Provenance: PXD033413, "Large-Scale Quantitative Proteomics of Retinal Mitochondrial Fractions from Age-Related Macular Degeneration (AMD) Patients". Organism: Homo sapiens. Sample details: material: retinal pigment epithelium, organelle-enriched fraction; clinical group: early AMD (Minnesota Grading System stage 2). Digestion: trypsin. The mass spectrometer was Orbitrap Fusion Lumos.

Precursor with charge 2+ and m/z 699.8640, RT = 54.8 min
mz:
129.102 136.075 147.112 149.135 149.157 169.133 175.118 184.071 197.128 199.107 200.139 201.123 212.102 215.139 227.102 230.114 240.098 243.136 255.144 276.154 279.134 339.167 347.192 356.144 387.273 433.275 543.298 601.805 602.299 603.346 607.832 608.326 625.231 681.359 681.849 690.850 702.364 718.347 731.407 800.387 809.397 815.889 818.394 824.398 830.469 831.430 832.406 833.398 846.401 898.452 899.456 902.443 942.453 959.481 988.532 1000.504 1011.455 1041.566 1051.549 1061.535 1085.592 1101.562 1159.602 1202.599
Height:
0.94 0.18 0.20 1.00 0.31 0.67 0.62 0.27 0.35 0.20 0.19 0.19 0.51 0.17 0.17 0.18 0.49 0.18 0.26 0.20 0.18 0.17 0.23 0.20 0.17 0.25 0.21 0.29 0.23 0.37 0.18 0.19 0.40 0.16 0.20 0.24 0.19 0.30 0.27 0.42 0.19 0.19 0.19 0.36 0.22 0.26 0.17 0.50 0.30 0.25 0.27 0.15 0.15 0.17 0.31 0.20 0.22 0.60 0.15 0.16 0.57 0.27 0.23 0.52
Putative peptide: PVTTTVHDDKGTK - secure
Modifications: none | Explained intensity: 22% | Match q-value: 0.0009 | Protein: 3-ketoacyl-CoA thiolase, peroxisomal (ACAA1, P09110) | Protein positions: 225-237 | Protein's organism: Homo sapiens | Residues the ladder does not order: P1-V2, H7-D9, K10-T12
Annotation: y1-H2O (129.102), a2 (169.133), y11 (1202.599), y7 (800.387), b2 (197.128), y11++ (601.805), y8 (899.456), y4 (433.275), y1 (147.112), y9 (1000.504)